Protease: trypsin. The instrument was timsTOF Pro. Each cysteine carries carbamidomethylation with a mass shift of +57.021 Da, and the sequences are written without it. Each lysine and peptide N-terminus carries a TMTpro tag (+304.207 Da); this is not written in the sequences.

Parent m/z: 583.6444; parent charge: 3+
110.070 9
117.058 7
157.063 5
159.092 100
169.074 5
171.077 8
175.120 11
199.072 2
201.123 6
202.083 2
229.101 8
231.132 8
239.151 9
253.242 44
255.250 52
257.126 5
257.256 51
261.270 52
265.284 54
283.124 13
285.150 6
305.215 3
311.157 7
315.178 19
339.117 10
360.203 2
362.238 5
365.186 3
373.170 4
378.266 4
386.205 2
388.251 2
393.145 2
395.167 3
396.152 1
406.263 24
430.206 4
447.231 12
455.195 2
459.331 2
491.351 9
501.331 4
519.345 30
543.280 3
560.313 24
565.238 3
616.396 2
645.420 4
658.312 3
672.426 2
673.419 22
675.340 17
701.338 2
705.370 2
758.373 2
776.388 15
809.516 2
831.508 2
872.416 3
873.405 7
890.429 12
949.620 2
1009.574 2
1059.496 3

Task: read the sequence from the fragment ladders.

The 3+ precursor at m/z 583.6444 corresponds to a neutral mass of 1747.911 Da.

The y series is read from the C-terminus and starts from water plus a proton (19.018):
y1 175.120: +156.102 = R
y3 360.203: +185.083 = perhaps A + N, or G + Q (order unknown)
y4 447.231: +87.028 = S
y5 560.313: +113.082 = L/I
y6 675.340: +115.027 = D
y7 776.388: +101.048 = T
y8 890.429: +114.041 = N
The gap from the last y ion to the whole peptide (MH+) is 858.49, which corresponds to residues not identified by this step

The b series goes from the N-terminus, and its starting value is a proton (1.007):
b1 406.263: +405.256 = T with the terminal +304.21
b2 519.345: +113.082 = L/I
b3 616.396: +97.051 = P
b4 673.419: +57.023 = G

The complement of y 890.429 lies 186.08 from b 673.419: W

These steps get as far as TLPGWNTDLS[185.083]R, leaving the gaps open. I and L are not distinguished.

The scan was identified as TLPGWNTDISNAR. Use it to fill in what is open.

NA weighs 185.080, for the gap of 185.083.
Its calculated mass is 1747.918 Da, and the precursor gives 1747.911.

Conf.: 0.99
Identified fragments: 175.120 is y1, 360.203 is y3, 447.231 is y4, 560.313 is y5, 675.340 is y6, 776.388 is y7, 890.429 is y8, 406.263 is b1, 519.345 is b2, 616.396 is b3, 673.419 is b4, 430.206 is y4-NH3, 543.280 is y5-NH3, 658.312 is y6-NH3, 758.373 is y7-H2O, 872.416 is y8-H2O, 873.405 is y8-NH3, 1059.496 is y9-NH3, 501.331 is b2-H2O, 378.266 is a1, 491.351 is a2, 645.420 is a4, 201.123 is internal IS, 202.083 is internal SN, 386.205 is internal ISNA, 159.092 is immonium W, 305.215 is tag ion